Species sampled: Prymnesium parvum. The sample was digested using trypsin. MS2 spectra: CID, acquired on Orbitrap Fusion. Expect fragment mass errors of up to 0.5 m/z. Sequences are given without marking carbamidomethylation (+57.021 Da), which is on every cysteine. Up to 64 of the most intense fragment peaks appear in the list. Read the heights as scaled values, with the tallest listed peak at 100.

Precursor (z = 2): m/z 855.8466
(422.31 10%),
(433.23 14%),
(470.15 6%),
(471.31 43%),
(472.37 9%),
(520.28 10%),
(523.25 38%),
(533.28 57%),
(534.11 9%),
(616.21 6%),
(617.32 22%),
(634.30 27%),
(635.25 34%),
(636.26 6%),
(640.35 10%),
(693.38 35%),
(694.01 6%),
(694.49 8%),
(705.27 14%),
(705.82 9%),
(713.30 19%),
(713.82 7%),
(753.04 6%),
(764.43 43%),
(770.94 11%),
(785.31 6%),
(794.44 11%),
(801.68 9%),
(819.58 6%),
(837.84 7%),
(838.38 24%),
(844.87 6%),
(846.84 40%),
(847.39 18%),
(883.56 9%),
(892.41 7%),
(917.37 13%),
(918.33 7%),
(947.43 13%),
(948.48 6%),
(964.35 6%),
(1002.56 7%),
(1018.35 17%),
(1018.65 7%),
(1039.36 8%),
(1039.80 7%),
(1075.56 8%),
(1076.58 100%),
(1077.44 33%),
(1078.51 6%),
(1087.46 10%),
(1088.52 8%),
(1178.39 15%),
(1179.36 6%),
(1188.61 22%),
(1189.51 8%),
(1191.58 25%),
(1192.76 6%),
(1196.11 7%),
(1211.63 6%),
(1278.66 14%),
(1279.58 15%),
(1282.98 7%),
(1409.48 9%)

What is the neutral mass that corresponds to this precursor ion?
Subtract 1.00728 from the m/z and multiply the result by 2: 1709.679 Da.

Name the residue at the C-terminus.
K (lysine).

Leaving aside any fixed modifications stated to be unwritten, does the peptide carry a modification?
Yes, namely formylation on the N-terminus.

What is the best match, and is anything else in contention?
(+27.99)-ICPTSCGLCTPECK
Confidence: fairly high

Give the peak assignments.
533.28 y4 | 846.84 parent-H2O++ | 634.30 y5 | 617.32 y5-NH3 | 1178.39 b10 | 705.27 y12++ | 947.43 y8-NH3 | 917.37 b8 | 794.44 y6 | 534.11 y4 isotope | 1409.48 y12 | 918.33 b8 isotope | 1179.36 b10 isotope | 1211.63 y10 | 785.31 y13++ | 616.21 y5-H2O | 964.35 y8 | 948.48 y8-NH3 isotope